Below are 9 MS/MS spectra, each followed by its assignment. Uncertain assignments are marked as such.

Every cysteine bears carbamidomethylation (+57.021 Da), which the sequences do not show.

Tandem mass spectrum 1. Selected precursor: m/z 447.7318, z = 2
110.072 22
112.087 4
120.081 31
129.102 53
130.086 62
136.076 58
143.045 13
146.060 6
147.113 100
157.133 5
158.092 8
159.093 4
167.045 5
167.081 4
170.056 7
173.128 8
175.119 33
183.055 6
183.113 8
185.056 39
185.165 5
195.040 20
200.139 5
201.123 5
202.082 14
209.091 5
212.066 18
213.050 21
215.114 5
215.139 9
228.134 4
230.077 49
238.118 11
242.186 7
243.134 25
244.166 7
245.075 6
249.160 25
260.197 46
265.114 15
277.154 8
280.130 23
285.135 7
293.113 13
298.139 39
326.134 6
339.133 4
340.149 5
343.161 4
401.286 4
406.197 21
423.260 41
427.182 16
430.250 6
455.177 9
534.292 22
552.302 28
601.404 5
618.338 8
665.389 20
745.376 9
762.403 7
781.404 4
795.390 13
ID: DNLEYLK, 0.90
PTMs: none
Monoisotopic mass: 893.4494 Da
Mass error: -0.4 ppm
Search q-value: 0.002
Annotation:
129.102  y1-H2O+
130.086  y1-NH3+
136.076  imm. Y
147.113  y1+
200.139  internal NL-CO
202.082  a2+
212.066  b2-H2O+
213.050  b2-NH3+
215.139  internal LE-CO
228.134  internal NL
230.077  b2+
242.186  y2-H2O+
243.134  internal LE
249.160  internal YL-CO
260.197  y2+
277.154  internal YL
293.113  internal EY
326.134  b3-NH3+
343.161  b3+
406.197  internal LEY
423.260  y3+
455.177  b4-NH3+
534.292  y4-H2O+
552.302  y4+
665.389  y5+
762.403  y6-NH3+

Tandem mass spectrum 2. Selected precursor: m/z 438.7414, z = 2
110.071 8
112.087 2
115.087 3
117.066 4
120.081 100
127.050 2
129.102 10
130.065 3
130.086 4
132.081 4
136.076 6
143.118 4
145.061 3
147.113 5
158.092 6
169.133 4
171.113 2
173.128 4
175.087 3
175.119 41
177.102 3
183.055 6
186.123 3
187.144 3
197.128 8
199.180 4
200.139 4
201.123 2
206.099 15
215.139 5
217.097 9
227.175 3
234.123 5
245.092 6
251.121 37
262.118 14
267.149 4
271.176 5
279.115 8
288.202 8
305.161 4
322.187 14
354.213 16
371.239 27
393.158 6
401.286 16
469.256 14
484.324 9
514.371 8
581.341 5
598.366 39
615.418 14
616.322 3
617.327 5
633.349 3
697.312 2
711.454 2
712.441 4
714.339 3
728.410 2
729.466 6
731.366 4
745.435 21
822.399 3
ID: MFNIPVR, 0.85
PTMs: none
Monoisotopic mass: 875.4687 Da
Mass error: -0.6 ppm
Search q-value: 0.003
Annotation:
112.087  imm. R-NH3
120.081  imm. F
158.092  y1-NH3+
169.133  internal PV-CO
175.119  y1+
197.128  internal PV
234.123  internal FN-CO
251.121  a2+
262.118  internal FN
279.115  b2+
354.213  y3-NH3+
371.239  y3+
393.158  b3+
484.324  y4+
581.341  y5-NH3+
598.366  y5+
728.410  y6-NH3+
745.435  y6+

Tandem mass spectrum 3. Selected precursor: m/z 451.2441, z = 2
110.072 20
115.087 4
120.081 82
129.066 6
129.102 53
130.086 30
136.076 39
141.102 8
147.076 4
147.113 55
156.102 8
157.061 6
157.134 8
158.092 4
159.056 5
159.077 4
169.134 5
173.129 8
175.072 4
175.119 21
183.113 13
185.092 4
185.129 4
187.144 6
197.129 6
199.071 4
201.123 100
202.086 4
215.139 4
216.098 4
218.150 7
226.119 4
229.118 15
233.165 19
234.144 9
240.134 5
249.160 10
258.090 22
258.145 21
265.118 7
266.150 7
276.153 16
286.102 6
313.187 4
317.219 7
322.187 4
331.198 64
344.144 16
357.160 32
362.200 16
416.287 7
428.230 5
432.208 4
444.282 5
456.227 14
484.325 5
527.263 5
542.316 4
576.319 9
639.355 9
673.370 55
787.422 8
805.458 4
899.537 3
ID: DIPCVVAK, 0.95
PTMs: only the fixed ones
Monoisotopic mass: 900.4739 Da
Mass error: -0.3 ppm
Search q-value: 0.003
Annotation:
129.102  y1-H2O+
130.086  y1-NH3+
147.113  y1+
201.123  a2+
218.150  y2+
229.118  b2+
317.219  y3+
357.160  internal PCV
416.287  y4+
456.227  internal PCVV
527.263  internal PCVVA
576.319  y5+
673.370  y6+

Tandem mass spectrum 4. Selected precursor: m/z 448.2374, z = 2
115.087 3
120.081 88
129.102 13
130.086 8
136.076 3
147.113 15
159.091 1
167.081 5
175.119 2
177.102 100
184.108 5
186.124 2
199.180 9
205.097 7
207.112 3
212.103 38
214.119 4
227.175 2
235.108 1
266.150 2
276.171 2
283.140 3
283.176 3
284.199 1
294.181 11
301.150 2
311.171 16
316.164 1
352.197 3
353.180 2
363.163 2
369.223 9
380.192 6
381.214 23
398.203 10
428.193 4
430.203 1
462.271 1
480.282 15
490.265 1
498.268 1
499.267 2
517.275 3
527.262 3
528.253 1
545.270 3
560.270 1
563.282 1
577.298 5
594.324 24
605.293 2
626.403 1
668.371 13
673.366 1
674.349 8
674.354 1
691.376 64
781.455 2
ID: GFPNVSFK, 0.98
PTMs: none
Monoisotopic mass: 894.4600 Da
Mass error: +0.3 ppm
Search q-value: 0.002
Annotation:
120.081  imm. F
129.102  y1-H2O+
130.086  y1-NH3+
147.113  y1+
177.102  a2+
184.108  internal PN-CO
186.124  internal NV-CO
205.097  b2+
207.112  internal SF-CO
212.103  internal PN
214.119  internal NV
235.108  internal SF
276.171  y2-H2O+
283.140  internal NVS-H2O
294.181  y2+
301.150  internal NVS
311.171  internal PNV
381.214  y3+
398.203  internal PNVS
462.271  y4-H2O+
480.282  y4+
545.270  internal PNVSF
577.298  y5-NH3+
594.324  y5+
673.366  y6-H2O+
674.349  y6-NH3+
691.376  y6+

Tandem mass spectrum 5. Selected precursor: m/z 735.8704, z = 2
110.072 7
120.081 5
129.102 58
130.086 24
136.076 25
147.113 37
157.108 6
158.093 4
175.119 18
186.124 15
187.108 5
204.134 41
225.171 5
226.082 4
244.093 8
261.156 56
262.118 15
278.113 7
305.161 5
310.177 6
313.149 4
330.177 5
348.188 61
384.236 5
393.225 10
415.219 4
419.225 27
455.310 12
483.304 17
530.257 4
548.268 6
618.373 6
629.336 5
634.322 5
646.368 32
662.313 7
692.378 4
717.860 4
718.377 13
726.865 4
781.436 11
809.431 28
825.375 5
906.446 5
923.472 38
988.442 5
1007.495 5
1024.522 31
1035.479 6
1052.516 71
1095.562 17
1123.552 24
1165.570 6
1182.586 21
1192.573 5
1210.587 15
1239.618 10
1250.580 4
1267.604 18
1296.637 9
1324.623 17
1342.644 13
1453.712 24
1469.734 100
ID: none found

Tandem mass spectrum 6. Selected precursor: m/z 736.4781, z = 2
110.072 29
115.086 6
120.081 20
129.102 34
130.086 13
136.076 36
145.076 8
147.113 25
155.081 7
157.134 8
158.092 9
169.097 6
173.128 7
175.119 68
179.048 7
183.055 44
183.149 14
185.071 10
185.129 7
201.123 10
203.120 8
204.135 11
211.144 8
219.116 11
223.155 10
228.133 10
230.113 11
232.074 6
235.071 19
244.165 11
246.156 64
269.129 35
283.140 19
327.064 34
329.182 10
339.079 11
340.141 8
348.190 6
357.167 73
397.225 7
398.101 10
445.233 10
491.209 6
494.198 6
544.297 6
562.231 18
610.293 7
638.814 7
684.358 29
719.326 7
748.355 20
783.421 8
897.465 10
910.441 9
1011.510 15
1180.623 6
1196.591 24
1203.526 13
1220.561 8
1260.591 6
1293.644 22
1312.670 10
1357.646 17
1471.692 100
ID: no confident match

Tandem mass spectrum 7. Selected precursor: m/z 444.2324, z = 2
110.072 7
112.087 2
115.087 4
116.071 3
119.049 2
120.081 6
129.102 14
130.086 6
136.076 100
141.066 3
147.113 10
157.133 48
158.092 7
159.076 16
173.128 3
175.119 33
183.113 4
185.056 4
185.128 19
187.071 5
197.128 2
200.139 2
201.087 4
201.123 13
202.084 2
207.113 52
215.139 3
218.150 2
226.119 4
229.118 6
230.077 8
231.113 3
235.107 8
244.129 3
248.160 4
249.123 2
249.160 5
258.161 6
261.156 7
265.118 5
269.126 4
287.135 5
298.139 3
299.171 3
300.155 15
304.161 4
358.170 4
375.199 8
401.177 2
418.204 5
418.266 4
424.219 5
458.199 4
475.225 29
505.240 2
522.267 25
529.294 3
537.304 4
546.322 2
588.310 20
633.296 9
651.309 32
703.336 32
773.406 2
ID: ALDLGGGER, 0.95
PTMs: none
Monoisotopic mass: 886.4508 Da
Mass error: -0.7 ppm
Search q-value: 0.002
Annotation:
112.087  imm. R-NH3
157.133  a2+
158.092  y1-NH3+
175.119  y1+
185.128  b2+
287.135  y2-NH3+
300.155  b3+
304.161  y2+
401.177  y4-NH3+
418.204  y4+
458.199  y5-NH3+
475.225  y5+
588.310  y6+
703.336  y7+

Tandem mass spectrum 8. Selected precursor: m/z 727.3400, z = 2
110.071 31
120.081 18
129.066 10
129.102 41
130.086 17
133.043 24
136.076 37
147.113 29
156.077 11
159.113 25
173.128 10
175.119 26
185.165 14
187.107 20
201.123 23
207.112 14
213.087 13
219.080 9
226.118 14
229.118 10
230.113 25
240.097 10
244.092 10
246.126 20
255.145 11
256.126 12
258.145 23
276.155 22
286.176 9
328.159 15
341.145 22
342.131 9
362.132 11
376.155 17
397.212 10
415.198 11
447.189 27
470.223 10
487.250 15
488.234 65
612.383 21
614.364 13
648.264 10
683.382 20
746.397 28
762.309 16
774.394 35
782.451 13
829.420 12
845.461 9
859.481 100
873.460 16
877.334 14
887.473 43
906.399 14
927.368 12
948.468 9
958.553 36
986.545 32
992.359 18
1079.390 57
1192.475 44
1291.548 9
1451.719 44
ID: unknown

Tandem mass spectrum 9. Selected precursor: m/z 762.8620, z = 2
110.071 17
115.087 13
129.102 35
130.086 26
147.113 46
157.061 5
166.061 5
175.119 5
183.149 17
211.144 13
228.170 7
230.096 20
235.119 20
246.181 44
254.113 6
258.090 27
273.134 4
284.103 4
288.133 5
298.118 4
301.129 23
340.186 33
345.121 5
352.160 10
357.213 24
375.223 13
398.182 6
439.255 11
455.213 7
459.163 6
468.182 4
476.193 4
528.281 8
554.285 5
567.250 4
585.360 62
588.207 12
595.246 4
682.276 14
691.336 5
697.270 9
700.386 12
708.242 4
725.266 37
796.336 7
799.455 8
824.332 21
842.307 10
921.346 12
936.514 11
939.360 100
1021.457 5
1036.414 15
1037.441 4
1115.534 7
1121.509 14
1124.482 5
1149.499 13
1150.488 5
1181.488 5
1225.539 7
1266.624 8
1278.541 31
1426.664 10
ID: no confident match

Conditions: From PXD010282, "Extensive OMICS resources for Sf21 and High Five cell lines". Organisms in this study: Spodoptera frugiperda and Trichoplusia ni. Digested with trypsin. Processing: isotope clusters collapsed and converted to charge 1; other peaks left as measured.